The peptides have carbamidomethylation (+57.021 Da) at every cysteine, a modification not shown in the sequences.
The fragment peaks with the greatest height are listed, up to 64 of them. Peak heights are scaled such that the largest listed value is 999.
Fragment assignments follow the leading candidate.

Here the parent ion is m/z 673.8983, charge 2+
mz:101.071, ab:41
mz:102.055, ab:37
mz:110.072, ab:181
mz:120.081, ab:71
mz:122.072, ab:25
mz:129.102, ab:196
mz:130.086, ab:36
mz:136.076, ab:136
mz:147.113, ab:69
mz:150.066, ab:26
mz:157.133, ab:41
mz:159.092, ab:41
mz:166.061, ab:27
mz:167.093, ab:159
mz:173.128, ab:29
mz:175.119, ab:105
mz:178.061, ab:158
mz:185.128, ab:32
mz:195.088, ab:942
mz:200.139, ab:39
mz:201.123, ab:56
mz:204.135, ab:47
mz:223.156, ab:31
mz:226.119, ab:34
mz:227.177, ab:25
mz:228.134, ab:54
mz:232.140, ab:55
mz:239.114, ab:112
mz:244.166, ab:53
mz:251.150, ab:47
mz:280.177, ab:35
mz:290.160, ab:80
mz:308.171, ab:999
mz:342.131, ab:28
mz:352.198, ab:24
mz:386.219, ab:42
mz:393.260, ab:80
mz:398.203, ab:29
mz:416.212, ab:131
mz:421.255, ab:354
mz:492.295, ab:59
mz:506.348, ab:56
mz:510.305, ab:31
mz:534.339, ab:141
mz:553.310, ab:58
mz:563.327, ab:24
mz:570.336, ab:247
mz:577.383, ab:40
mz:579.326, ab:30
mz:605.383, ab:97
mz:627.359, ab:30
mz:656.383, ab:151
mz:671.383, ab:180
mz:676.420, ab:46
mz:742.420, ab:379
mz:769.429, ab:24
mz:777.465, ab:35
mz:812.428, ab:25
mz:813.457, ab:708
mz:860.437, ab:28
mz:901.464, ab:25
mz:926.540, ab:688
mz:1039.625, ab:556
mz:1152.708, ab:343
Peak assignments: y1 at 175.12; y2 at 232.14; y6 at 570.34; y7 at 671.38; y8 at 742.42; y9 at 813.46; y10 at 926.54; y11 at 1039.63; y12 at 1152.71; b2 at 195.09; b3 at 308.17; b4 at 421.26; b5 at 534.34; b6 at 605.38; b7 at 676.42; b8 at 777.47; y6-17 at 553.31; b3-18 at 290.16; a2 at 167.09; a3 at 280.18; a4 at 393.26; a5 at 506.35; a6 at 577.38; LA-28 internal at 157.13; LA internal at 185.13; HL-28 internal at 223.16; LL internal at 227.18; HL internal at 251.15; immonium H at 110.07
Proposed sequence: GHLLLAATPGLAGR
Confidence in the match: near certain
Could also be: none
Theoretical neutral mass: 1345.7830 Da; Precursor mass error: -0.7 ppm; Intensity explained: 77%; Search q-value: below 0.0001; Protein: Tapasin (Tapbp, Q9R233); Position in protein: 217-230; Taxon: Mus musculus; Order not fixed by the main ion series: G1-H2, P9-A12

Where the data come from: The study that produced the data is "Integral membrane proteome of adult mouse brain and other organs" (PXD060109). This one is from Mus musculus. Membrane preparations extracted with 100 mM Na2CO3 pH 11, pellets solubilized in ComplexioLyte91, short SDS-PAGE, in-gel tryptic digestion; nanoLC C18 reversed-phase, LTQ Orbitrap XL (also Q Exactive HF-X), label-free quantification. Protease for the digest: trypsin.